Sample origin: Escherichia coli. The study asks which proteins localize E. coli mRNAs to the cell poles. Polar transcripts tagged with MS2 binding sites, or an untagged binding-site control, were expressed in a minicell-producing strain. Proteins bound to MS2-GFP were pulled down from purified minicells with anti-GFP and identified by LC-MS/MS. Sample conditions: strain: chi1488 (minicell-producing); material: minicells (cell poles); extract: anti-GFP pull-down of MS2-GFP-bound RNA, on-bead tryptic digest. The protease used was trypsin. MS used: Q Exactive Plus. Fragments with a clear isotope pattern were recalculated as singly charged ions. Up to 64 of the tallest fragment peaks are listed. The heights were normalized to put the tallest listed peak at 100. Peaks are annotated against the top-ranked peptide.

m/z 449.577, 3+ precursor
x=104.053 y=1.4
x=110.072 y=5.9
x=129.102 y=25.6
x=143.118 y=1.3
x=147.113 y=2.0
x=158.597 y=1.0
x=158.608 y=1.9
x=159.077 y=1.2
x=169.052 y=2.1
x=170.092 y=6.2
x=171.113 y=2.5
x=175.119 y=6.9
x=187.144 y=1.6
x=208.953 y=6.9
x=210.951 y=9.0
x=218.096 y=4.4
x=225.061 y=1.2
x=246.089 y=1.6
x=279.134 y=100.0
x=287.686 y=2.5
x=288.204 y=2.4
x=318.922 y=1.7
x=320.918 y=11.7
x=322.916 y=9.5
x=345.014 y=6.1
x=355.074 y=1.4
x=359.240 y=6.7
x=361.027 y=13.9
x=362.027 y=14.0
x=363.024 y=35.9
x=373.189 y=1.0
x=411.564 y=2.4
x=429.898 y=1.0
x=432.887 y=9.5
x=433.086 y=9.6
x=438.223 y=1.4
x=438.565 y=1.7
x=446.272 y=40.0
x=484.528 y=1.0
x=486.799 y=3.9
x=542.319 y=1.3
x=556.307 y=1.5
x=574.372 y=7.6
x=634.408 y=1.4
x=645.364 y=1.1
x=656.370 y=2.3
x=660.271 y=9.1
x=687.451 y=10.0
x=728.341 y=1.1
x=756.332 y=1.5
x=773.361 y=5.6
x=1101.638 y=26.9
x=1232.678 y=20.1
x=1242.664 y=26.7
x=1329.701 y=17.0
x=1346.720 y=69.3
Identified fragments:
175.119,y1 +R
288.204,y2 +I
359.240,y3 +A
446.272,y4 +S
574.372,y5 +K
287.686,y5^2+
687.451,y6 +L
486.799,y8^2+ +RE
1101.638,y9 +E
1232.678,y10 +M
411.564,y10^3+
246.089,b2 +NM
660.271,b5 +ERE
773.361,b6 +L
542.319,y9-18^2+
756.332,b6-17
218.096,a2
1346.720,precursor
104.053,Imm-M
First choice: NMERELKSAIR, 0.99
Calculated mass: 1345.7136 Da | Protein match: Trigger factor (tig, P0A851) | Location: 273-283 | Organism: Escherichia coli | Precursor neutral mass: 1345.709 Da